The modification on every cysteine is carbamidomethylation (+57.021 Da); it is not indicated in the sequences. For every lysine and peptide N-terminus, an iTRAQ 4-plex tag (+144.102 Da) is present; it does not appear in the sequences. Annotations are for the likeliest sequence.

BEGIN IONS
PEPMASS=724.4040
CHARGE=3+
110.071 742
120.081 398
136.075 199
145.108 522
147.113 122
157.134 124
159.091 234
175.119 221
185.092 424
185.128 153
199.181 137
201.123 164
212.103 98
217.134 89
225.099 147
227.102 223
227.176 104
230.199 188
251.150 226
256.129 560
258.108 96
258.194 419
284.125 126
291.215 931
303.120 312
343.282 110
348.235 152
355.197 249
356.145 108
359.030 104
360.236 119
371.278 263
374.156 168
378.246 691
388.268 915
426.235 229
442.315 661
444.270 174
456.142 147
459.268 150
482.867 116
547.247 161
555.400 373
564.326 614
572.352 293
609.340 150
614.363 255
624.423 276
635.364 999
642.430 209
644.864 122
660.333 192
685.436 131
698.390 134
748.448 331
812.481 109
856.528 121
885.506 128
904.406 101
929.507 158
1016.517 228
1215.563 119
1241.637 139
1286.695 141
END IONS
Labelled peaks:
291.215,y1 +K
378.246,y2 +S
564.326,y3 +W
635.364,y4 +A
748.448,y5 +L
885.506,y6 +H
258.194,b1 +L
371.278,b2 +I
442.315,b3 +A
555.400,b4 +L
642.430,b5 +S
856.528,b7 +VD
1286.695,b11
360.236,y2-18
624.423,b5-18
230.199,a1
343.282,a2
157.134,internal-IA-28
185.128,internal-IA
201.123,internal-LS
251.150,internal-HL
110.071,immonium H
159.091,immonium W
145.108,whole tag
Match: LIALSVDSVEDHLAWSK
Confidence: 0.99
Modified residues: only the fixed ones; Molecular formula: C93[13C]6H159N23[15N]2O29; Bonds covered: 12 of 16; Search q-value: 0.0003; Protein match: Peroxiredoxin-6 (Prdx6b, Q8BG37); Residues: 68-84

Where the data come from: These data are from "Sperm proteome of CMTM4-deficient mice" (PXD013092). The analysed material came from Mus musculus. Protein digestion was performed with trypsin. Analysis was carried out on Q Exactive.